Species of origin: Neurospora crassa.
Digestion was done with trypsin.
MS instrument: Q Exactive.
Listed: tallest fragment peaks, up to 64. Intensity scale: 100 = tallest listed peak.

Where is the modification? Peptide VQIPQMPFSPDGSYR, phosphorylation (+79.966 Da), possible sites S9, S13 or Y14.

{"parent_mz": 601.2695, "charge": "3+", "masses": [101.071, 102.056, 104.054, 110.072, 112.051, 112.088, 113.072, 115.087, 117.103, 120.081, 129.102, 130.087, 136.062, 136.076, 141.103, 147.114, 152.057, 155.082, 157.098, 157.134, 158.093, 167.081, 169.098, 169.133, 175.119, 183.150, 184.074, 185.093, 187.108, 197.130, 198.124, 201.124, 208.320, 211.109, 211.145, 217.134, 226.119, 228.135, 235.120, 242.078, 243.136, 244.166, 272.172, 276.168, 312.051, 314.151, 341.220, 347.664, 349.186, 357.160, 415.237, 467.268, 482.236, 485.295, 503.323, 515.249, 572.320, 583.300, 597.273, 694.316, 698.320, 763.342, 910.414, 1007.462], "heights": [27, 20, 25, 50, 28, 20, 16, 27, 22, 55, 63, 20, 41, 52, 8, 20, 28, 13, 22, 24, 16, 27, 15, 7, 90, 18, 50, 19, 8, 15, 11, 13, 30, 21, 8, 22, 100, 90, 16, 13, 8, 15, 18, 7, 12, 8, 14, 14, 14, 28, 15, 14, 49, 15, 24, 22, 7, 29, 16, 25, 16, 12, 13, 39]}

Putting the modification on S9 matches y4 at 482.236, y5 at 597.273 and y6 at 694.316; putting it on S13 does not. The fragment evidence, y4 at 482.236, y5 at 597.273 and y6 at 694.316, agrees with S9 but not with Y14. Modification site S9, peptide VQIPQMPFS[Phospho]PDGSYR.

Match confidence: almost certain, 99%
What each peak is: 101.071: imm(Q); 104.054: imm(M); 112.088: imm(R-NH3); 120.081: imm(F); 136.076: imm(Y); 158.093: y1-NH3; 175.119: y1; 211.109: b2-NH3; 228.135: b2; 341.220: b3; 347.664: y6(2+); 357.160: int(PQM); 482.236: y4; 597.273: y5; 694.316: y6; 763.342: y7-H3PO4; 910.414: y8-H3PO4; 1007.462: y9-H3PO4